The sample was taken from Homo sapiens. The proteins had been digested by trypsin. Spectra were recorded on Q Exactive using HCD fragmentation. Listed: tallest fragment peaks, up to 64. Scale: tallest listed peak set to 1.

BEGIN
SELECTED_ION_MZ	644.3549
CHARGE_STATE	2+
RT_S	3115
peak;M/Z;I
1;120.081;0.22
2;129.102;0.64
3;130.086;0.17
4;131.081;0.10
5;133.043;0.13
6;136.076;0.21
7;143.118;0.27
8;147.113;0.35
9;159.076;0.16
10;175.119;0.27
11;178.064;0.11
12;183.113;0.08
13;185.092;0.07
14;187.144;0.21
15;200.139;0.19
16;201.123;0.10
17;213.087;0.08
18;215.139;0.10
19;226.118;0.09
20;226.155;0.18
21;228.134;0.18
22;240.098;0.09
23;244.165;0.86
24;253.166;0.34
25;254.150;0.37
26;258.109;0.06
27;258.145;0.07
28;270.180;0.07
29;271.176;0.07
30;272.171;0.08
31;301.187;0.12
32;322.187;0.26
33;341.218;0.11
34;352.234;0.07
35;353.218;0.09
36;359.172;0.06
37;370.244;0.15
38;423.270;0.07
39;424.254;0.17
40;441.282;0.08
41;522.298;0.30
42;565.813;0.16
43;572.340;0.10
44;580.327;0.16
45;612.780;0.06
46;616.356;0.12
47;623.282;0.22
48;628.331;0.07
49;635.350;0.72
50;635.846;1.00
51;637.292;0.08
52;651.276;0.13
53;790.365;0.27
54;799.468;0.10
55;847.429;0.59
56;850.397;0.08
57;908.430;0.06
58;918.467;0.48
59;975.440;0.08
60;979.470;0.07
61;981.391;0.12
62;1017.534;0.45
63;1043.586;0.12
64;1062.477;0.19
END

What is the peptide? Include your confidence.
QK[Methyl]VAPLGEEFR
Chance of being right: 90%

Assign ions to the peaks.
120.081 immonium F, 175.119 y1, 253.166 b2-H2O, 254.150 b2-NH3, 271.176 b2, 322.187 y2, 352.234 b3-H2O, 353.218 b3-NH3, 370.244 b3, 423.270 b4-H2O, 424.254 b4-NH3, 441.282 b4, 580.327 y10^2, 635.350 parent-H2O^2, 635.846 parent-NH3^2, 637.292 y5, 847.429 y7, 918.467 y8, 1017.534 y9

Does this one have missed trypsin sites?
There are none.

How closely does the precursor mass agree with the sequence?
Error in ppm: -2.4 (calculated m/z 644.3564).

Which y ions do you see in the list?
y1, y2, y5, y7, y8, y9 and y10.

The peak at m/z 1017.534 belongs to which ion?
m/z 1017.534 = y9; the last 9 residues (VAPLGEEFR), charge 1+.